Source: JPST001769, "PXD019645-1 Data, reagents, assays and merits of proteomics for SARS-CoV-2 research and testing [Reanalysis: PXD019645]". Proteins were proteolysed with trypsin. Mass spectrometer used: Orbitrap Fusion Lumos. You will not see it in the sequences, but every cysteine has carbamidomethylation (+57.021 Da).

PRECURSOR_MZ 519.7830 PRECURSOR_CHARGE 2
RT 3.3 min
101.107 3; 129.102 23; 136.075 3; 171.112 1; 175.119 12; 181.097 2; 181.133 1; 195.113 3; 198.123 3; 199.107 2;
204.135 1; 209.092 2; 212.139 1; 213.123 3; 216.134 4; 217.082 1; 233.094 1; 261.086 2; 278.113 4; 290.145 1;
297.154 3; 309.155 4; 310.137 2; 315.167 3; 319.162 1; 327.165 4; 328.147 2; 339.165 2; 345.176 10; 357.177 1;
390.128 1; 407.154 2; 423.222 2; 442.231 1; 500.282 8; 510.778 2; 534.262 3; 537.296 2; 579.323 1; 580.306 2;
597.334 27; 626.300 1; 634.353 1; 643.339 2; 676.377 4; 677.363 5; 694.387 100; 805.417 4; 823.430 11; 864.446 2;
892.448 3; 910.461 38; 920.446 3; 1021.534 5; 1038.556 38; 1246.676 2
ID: KSEPPPLDR
Match confidence: near certain
Chemical formula: C45H75N13O15
Theoretical neutral mass: 1037.5506 Da
Matched intensity: 78%
Backbone bonds with an ion: 7 of 8
Matched peaks:
mz,ion
101.107,a(1)
175.119,y(1)
195.113,PP internal
198.123,b(2)-H2O
199.107,b(2)-NH3
216.134,b(2)
217.082,SE internal
290.145,y(2)
327.165,b(3)-H2O
328.147,b(3)-NH3
345.176,b(3)
423.222,PPLD internal
442.231,b(4)
500.282,y(4)
510.778,precursor-H2O++
579.323,y(5)-H2O
580.306,y(5)-NH3
597.334,y(5)
676.377,y(6)-H2O
677.363,y(6)-NH3
694.387,y(6)
805.417,y(7)-H2O
823.430,y(7)
864.446,b(8)
892.448,y(8)-H2O
910.461,y(8)
1038.556,precursor